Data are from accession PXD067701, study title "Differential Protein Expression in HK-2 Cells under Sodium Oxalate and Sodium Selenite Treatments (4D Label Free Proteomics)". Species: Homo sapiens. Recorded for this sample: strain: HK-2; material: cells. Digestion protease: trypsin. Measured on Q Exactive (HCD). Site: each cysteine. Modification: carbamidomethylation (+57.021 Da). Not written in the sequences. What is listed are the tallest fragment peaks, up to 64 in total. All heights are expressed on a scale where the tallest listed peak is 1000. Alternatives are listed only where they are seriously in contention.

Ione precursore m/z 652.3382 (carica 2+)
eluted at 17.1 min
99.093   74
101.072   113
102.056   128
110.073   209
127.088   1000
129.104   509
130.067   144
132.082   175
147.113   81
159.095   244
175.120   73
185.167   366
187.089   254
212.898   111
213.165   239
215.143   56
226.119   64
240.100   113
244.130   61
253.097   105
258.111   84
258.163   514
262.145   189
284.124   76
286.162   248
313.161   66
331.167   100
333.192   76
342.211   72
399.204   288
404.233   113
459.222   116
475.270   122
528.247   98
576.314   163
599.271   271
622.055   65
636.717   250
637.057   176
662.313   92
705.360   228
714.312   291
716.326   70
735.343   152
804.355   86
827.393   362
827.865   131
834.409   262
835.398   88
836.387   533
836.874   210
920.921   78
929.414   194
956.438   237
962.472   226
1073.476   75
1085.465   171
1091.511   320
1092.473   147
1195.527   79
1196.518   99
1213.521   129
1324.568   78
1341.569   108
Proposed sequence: VLEQEETAAASR
Conf.: 0.99
PTMs: none
Elemental formula: C53H90N16O22
Theoretical neutral mass: 1302.6416 Da
Cleavages seen: 9 of 11
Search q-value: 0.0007
From protein: Band 4.1-like protein 3 (EPB41L3, Q9Y2J2)
Protein positions: 913-924
Species: Homo sapiens
Peptide ends: one end was not made by the enzyme
Stretches of unproven order: V1-L2, A10-S11
Assignments: y1 175.120; y3 333.192; y4 404.233; y5 475.270; y6 576.314; y7 705.360; y8 834.409; y9 962.472; y10 1091.511; b2 213.165; b3 342.211; y10-18 1073.476; a2 185.167; Q immonium 101.072; E immonium 102.056